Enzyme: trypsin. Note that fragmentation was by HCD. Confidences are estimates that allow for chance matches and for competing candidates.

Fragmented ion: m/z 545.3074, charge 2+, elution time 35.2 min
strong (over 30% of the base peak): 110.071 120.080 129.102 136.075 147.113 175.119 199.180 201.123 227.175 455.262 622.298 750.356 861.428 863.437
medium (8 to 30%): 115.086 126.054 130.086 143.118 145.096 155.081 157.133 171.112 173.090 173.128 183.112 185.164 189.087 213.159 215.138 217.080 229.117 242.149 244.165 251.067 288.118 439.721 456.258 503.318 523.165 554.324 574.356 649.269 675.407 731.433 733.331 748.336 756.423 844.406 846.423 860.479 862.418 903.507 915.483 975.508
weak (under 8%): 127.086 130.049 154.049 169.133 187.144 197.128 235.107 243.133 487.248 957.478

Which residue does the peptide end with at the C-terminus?
Residue: arginine (R).

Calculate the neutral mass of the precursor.
The calculation (m/z − 1.00728) × 2 returns 1088.600 Da.

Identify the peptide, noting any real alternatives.
#1 LILQSVC[Carbamidomethyl]TR (98%)

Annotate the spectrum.
175.119: y1 | 622.298: y5 | 750.356: y6 | 863.437: y7 | 227.175: b2 | 733.331: y6-NH3 | 199.180: a2